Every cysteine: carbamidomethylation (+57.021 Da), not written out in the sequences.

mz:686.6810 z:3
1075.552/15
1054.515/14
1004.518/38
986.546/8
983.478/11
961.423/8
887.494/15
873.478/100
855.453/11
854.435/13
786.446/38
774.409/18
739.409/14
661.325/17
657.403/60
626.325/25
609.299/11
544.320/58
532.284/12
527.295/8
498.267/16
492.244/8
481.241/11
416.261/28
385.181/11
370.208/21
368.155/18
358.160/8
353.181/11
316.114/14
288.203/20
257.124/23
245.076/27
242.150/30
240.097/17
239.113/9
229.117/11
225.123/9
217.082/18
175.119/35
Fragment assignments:
y7 873.478
y5 657.403
y4 544.320
y6 786.446
y8 1004.518
y1 175.119
b2 242.150
y3 416.261
int. DE 245.076
b5 626.325
int. QQ 257.124
b3 370.208
y2 288.203
int. SE 217.082
b4 498.267
y9 1075.552
b9 1054.515
int. DEA 316.114
b6 739.409
b7 854.435
b4-NH3 481.241
b5-NH3 609.299
b8 983.478
int. LD 229.117
b3-NH3 353.181
int. QQQ 385.181
b2-NH3 225.123
y4-NH3 527.295
int. LDE 358.160
Proposed peptides:
- LQQQQLDEAMSELQQLR | 99%
Modifications: none | Chemical formula: C85H144N26O31S | Monoisotopic mass: 2057.0212 Da | Error: +0.0 ppm | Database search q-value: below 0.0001 | Source protein: Transcriptional regulator, merR family (SPO2912, Q5LPD6) | Protein positions: 98-114 | Observed mass: 2057.021 Da

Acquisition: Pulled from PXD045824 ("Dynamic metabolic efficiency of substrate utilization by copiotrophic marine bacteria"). The study covers Alteromonas macleodii and Ruegeria pomeroyi DSS-3. Sample conditions: strain: DSS-3; material: cells; medium: acetate. Cleavage enzyme: trypsin. Which instrument? Orbitrap Fusion.